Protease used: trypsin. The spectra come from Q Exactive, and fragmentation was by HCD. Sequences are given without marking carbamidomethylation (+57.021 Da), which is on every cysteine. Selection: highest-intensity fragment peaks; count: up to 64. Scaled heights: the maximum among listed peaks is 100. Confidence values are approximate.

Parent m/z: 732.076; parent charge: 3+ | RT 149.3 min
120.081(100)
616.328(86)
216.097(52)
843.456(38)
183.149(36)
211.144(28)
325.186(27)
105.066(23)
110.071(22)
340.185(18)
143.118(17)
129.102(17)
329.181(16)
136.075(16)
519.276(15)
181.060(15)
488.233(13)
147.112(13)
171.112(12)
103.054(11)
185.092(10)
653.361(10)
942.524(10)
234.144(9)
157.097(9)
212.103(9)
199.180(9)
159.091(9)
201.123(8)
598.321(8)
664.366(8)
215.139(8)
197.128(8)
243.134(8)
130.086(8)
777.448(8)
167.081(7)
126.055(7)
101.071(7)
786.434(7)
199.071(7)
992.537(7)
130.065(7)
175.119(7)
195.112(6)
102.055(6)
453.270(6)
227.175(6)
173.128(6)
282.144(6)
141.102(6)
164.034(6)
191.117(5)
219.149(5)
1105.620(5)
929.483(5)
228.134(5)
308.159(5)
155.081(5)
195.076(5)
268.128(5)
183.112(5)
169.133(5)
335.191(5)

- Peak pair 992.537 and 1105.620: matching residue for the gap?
  Subtraction gives 113.083, which matches the residue mass of leucine or isoleucine (L/I) (113.084).

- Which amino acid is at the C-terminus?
  K, that is, lysine.

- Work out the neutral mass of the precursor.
  Applying (m/z − 1.00728) × 3 yields 2193.206 Da.

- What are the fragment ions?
  147.11 is y1 +K, 234.14 is y2 +S, 335.19 is y3 +T, 519.28 is y5 +PS, 616.33 is y6 +P, 786.43 is y8 +GL, 843.46 is y9 +G, 942.52 is y10 +V, 216.10 is b2 +SQ, 329.18 is b3 +L, 653.36 is b6 +PIN, 992.54 is b9 +PLE, 1105.62 is b10 +L, 129.10 is y1-H2O, 130.09 is y1-NH3, 598.32 is y6-H2O, 199.07 is b2-NH3, 143.12 is int(GL-CO), 157.10 is int(VG), 167.08 is int(PS-H2O), 171.11 is int(GL), 183.15 is int(LP-CO), 185.09 is int(PS), 195.11 is int(PP), 211.14 is int(LP), 212.10 is int(NP), 215.14 is int(LE-CO), 228.13 is int(IN), 243.13 is int(LE), 282.14 is int(PPS), 325.19 is int(PIN), 340.19 is int(PLE), 453.27 is int(PLEL), 664.37 is int(PINPLE), 101.07 is immonium Q, 102.06 is immonium E, 120.08 is immonium F

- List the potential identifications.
  SQLPINPLELFVGGLPPSTSK, probability 99%

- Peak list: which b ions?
  b2, b3, b6, b9 and b10.

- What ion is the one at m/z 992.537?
  The ion observed at m/z 992.537 is b9. It represents the first 9 residues (SQLPINPLE), charge 1+.

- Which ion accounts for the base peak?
  m/z 120.081 corresponds to immonium F, i.e. the immonium ion of phenylalanine.